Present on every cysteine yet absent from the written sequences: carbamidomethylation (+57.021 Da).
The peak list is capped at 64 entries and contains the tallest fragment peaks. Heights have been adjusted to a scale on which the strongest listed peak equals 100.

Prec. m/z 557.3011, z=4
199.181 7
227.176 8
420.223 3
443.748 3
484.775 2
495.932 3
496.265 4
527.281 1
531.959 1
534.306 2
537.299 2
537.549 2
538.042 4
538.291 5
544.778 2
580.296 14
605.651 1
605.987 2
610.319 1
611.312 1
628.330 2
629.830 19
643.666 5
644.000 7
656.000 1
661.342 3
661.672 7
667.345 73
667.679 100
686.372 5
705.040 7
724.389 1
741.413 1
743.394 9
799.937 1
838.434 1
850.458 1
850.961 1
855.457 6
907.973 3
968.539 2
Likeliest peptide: LLANDTLNIVASDHRPFTTK
Confidence: secure, 99%
Calculated monoisotopic mass: 2225.1804 Da
Precursor mass error: -2.3 ppm
Intensity explained: 92%
Backbone bonds with an ion: 12 of 19
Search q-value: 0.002
From protein: Dihydropyrimidinase-related protein 5 (Dpysl5, Q9EQF6)
Neutral mass: 2225.175 Da
Termini: one end was not made by the enzyme
Order not fixed by the main ion series: S12-D13, H14-K20
Interpreted peaks: a2 199.181; b2 227.176; y11³⁺ 420.223; y7²⁺ 443.748; y13³⁺ 495.932; y13³⁺+i 496.265; b5 527.281; int(HRPF) 538.291; y9²⁺ 544.778; y10²⁺ 580.296; y16³⁺ 605.651; y16³⁺+i 605.987; b6-H2O 610.319; b6 628.330; y11²⁺ 629.830; y17³⁺ 643.666; y17³⁺+i 644.000; y18³⁺ 667.345; y18³⁺+i 667.679; y12²⁺ 686.372; y19³⁺ 705.040; b7-NH3 724.389; b7 741.413; y13²⁺ 743.394; y14²⁺ 799.937; b8-NH3 838.434; y15²⁺ 850.458; y15²⁺+i 850.961; b8 855.457; y16²⁺ 907.973; b9 968.539

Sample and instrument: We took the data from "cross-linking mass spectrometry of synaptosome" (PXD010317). Species of origin: Mus musculus. The sample: run type: fraction series; strain: C57BL/6; material: hippocampus; extract: synaptosome fraction; treatment: DSSO cross-linking; fraction: SCX fraction 17. The sample was digested using trypsin. The fragmentation method was CID, and the measurements were made on LTQ Orbitrap Elite.